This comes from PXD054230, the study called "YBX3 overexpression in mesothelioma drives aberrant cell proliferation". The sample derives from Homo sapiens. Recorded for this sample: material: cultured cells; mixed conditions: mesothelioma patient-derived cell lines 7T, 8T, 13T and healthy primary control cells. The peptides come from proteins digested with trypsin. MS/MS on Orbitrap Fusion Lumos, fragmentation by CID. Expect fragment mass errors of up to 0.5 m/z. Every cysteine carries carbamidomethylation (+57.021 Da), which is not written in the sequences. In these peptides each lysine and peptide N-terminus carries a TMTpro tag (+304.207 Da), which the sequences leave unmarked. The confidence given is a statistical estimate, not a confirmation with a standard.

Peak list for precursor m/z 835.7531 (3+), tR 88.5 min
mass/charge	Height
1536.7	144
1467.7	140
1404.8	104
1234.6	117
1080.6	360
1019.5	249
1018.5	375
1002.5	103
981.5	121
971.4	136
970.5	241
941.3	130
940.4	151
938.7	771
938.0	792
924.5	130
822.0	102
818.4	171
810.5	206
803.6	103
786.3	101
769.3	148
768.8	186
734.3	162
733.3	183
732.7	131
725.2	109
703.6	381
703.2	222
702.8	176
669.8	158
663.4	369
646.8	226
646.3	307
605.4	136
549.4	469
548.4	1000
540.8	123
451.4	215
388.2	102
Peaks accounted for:
451.4 y(1)+
548.4 y(2)+
663.4 y(3)+
810.5 y(4)+
970.5 y(5)+
1018.5 b(7)+
1234.6 b(9)+
646.3 b(10)++
1404.8 b(11)+
703.2 b(11)++
768.8 b(12)++
549.4 y(2)+ M+1
971.4 y(5)+ M+1
1019.5 b(7)+ M+1
Candidate peptides:
  AGEDLEVSEGLMCFDPK | confident
PTMs: only the fixed ones
Chemical formula: C96[13C]14H175N21[15N]4O36S2
Monoisotopic mass: 2504.2424 Da
Error: -2.0 ppm
Intensity explained: 44%
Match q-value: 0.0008
Protein match: Activating signal cointegrator 1 complex subunit 3 (ASCC3, Q8N3C0)
Residues: 354-370
Species: Homo sapiens